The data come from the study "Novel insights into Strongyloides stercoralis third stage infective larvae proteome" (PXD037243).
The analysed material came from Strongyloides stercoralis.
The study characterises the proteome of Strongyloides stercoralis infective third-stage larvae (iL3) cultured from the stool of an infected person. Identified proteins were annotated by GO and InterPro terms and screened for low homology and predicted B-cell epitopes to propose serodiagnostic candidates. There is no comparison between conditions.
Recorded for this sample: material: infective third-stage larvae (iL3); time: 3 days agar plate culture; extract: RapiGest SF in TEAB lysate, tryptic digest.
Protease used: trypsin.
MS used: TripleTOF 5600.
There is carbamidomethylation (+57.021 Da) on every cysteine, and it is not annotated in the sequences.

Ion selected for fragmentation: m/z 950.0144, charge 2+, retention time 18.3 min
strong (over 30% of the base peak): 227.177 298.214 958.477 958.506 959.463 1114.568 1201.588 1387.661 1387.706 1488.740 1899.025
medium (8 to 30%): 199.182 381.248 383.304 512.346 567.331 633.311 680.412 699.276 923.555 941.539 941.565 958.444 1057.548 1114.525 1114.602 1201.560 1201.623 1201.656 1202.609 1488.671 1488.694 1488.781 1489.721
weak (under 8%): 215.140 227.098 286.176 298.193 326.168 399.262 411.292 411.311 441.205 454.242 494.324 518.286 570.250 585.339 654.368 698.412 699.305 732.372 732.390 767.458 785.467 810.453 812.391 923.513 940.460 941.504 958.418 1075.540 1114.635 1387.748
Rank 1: LLAITWSGVPEVDEEIK [99%]
PTMs: none
Formula: C87H139N19O28
Monoisotopic mass: 1898.0037 Da
Precursor mass error: +5.6 ppm
Intensity explained: 51%
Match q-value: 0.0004
Neutral mass: 1898.014 Da
Peaks accounted for:
y4 518.286
y5 633.311
y6 732.372
y8 958.477
y9 1057.548
y10 1114.568
y11 1201.588
y12 1387.661
y13 1488.740
b2 227.177
b3 298.214
b4 411.292
b5 512.346
b6 698.412
b7 785.467
b9 941.539
y8-H2O 940.460
b6-H2O 680.412
b7-H2O 767.458
a2 199.182
a4 383.304
p-NH3^2 941.504
p 1899.025
internal IT 215.140
internal AIT 286.176
internal LAIT 399.262